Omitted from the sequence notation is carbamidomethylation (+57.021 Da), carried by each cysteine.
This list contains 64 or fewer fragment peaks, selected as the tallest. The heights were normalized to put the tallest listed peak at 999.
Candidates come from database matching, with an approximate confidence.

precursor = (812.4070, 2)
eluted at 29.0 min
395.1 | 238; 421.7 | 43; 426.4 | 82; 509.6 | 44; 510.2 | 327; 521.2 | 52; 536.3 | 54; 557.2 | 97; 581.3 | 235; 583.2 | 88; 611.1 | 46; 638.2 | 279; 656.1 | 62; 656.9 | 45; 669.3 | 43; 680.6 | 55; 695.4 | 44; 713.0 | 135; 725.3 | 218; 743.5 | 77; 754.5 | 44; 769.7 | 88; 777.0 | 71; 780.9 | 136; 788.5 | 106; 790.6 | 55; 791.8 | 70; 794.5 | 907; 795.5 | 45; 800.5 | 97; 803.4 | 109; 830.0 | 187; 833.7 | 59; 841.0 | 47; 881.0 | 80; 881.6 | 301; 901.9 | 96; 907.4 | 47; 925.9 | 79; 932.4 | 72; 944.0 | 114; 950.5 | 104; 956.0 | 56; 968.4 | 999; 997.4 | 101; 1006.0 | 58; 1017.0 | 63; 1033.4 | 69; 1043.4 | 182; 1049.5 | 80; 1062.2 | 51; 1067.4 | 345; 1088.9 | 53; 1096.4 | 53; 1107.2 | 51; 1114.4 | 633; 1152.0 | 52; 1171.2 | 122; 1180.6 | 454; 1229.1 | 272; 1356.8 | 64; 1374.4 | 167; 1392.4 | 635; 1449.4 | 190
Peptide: DGATVLVSSNVADYGR
Confidence in the match: very strong
Formula: C68H110N20O26; Monoisotopic mass: 1622.7900 Da; Mass error: +5.8 ppm; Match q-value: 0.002; Protein: Lipoprotein (lp_2350, F9UQQ2); Organism: Lactiplantibacillus plantarum
Peak annotations: y9 968.4 | y7 794.5 | b14 1392.4 | b12 1114.4 | y11 1180.6 | y10 1067.4 | y4 510.2 | y8 881.6 | b7-18 638.2 | y3 395.1 | y5 581.3 | b8-18 725.3 | b15 1449.4 | b11 1043.4 | b14-18 1374.4 | parent-18^2 803.4 | y9-18 950.5 | b6 557.2 | y10-18 1049.5 | b8 743.5 | b7 656.1 | b12-18 1096.4 | y7 isotope 795.5

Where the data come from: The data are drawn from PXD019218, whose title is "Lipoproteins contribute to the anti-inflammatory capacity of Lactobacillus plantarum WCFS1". The sample comes from Lactiplantibacillus plantarum WCFS1. Culture supernatant proteins TCA-precipitated, SDS-PAGE, five gel slices per sample, in-gel trypsin digestion, C18 cleanup, nanoLC (EASY-nLC) on LTQ Orbitrap XL, label-free quantitation. Conditions of this sample: strain: WCFS1; material: culture supernatant proteins; medium: chemically defined medium; extract: TCA precipitation, SDS-PAGE gel slices; genotype: lgt deletion mutant; fraction: gel slice 2. The protease used was trypsin. Method used for fragmentation: CID. Fragment masses are of low resolution, good to about 0.5 m/z.